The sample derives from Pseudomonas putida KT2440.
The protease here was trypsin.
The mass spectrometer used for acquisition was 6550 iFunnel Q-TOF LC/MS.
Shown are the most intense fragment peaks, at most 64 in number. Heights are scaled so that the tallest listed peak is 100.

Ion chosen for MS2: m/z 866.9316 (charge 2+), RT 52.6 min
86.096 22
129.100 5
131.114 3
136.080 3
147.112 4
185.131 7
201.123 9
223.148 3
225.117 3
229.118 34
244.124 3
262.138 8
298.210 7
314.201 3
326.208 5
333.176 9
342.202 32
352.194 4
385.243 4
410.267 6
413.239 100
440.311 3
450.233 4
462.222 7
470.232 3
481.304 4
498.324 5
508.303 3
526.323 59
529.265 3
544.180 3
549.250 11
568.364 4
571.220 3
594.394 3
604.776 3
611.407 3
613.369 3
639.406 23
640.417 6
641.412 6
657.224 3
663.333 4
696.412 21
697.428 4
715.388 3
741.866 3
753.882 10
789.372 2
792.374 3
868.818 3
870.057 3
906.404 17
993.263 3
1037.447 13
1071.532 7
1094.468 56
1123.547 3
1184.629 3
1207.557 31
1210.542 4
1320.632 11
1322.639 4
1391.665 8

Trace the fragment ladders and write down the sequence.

For the precursor at m/z 866.9316 in charge state 2+, the neutral mass is 1731.849 Da.

Series: y; read from: C-terminus; start: water plus a proton (19.018):
y1 147.112: +128.094 = K
y2 262.138: +115.026 = D
y3 333.176: +71.038 = A
y4 462.222: +129.046 = E
y5 549.250: +87.028 = S
y? 906.404: +357.154 = a stretch of undetermined residues
y? 1037.447: +131.043 = M
y? 1094.468: +57.021 = G
y? 1207.557: +113.089 = L/I
y? 1320.632: +113.075 = L/I
y? 1391.665: +71.033 = A
Beyond the last y ion, up to the whole peptide (MH+): 341.19 = a stretch of undetermined residues

The b-ion series, read from the N-terminus, with a start of 1.007 (one proton):
b2 229.118: +228.111 = a gap that could be D + L/I, or E + V, or M + P
b3 342.202: +113.084 = L/I
b4 413.239: +71.037 = A
b5 526.323: +113.084 = L/I
b6 639.406: +113.083 = L/I
b? 1071.532: +432.126 = a stretch of undetermined residues
b? 1184.629: +113.097 = L/I

Given the precursor mass, the b ion at 1071.532 and the y ion at 906.404 break bonds that are 244.07 apart: a gap that could be D + E, or M(+15.99) + P

That gives [gap 228.111]LALLGM[gap 244.07]LSEADK; these steps do not settle the rest. Read L as L or I.

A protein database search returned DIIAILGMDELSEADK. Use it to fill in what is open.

228.111 = DI (calculated 228.111)
244.07 = DE (calculated 244.070)
Total: 1731.860 Da calculated, 1731.849 Da from the precursor.

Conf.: near certain
What each peak is: y1 = 147.112 | y2 = 262.138 | y3 = 333.176 | y4 = 462.222 | y5 = 549.250 | y8 = 906.404 | y9 = 1037.447 | y10 = 1094.468 | y11 = 1207.557 | y12 = 1320.632 | y13 = 1391.665 | b2 = 229.118 | b3 = 342.202 | b4 = 413.239 | b5 = 526.323 | b6 = 639.406 | b10 = 1071.532 | b11 = 1184.629 | a2 = 201.123 | a4 = 385.243 | a5 = 498.324 | int. IIA = 298.210 | imm L/I = 86.096